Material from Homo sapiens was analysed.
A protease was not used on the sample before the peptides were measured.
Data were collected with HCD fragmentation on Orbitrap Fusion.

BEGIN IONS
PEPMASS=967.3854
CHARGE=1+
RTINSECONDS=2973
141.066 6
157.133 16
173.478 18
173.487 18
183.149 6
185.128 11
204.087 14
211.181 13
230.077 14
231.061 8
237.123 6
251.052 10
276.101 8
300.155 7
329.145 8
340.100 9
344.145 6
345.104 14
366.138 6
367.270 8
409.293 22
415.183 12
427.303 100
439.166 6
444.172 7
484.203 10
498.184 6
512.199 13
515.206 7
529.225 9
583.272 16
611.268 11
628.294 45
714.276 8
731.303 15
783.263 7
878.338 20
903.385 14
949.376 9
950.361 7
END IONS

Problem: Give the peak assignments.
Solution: 340.10 y3 +CM[Oxidation]A, 439.17 y4 +V, 783.26 y7 +DDN, 185.13 b2 +AL, 300.16 b3 +D, 415.18 b4 +D, 529.23 b5 +N, 628.29 b6 +V, 731.30 b7 +C, 878.34 b8 +M[Oxidation], 276.10 y3-CH4SO, 512.20 b5-NH3, 611.27 b6-NH3, 714.28 b7-NH3, 157.13 a2, 903.39 p-CH4SO, 949.38 p-H2O, 950.36 p-NH3, 329.15 int. DNV, 344.15 int. LDD, 345.10 int. DDN, 444.17 int. DDNV

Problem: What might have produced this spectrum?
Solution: ALDDNVCM[Oxidation]A
Probability correct: 0.99

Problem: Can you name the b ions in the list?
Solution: b2, b3, b4, b5, b6, b7 and b8.